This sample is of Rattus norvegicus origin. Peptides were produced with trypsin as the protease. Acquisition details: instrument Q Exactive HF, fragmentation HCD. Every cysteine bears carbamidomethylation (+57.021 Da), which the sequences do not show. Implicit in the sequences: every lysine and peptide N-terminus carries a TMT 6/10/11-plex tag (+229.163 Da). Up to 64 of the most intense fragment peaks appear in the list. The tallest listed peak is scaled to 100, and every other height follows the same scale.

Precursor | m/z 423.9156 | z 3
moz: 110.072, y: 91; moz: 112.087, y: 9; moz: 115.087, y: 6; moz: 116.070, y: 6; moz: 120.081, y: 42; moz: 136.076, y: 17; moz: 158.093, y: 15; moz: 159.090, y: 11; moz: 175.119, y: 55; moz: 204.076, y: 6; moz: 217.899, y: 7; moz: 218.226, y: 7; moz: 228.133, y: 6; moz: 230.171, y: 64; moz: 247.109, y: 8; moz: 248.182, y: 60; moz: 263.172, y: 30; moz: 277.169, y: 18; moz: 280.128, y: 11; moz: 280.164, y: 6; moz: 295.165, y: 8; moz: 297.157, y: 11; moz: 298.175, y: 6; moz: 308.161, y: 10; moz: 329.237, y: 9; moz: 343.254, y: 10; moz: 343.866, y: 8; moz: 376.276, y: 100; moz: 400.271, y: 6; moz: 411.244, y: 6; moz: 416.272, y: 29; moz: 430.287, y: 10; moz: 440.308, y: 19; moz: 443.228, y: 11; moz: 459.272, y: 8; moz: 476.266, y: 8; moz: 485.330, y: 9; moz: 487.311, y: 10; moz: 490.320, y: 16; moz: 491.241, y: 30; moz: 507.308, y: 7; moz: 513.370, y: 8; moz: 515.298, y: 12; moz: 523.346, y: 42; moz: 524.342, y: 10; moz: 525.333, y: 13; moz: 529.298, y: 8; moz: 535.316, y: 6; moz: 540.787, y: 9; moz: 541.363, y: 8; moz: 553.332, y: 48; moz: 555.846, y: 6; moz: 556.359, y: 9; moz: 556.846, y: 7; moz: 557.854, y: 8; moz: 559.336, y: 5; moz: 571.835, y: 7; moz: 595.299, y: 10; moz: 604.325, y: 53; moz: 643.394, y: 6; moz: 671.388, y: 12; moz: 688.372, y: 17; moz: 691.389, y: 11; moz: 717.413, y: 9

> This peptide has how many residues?
A total of 9 residues.

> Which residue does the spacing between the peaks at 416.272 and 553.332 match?
Subtraction gives 137.060, which matches the residue mass of histidine (H) (137.059).

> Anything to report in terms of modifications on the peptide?
Nope.

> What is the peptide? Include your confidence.
VSHILNMAR
Certainty: near certain, 99%
Other contenders: none

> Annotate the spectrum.
- 110.07: immonium H
- 112.09: immonium R-NH3
- 158.09: y1-NH3
- 175.12: y1
- 230.17: intact tag
- 277.17: b3++
- 329.24: b1
- 416.27: b2
- 491.24: y4
- 525.33: a3
- 535.32: b3-H2O
- 553.33: b3
- 604.33: y5
- 717.41: y6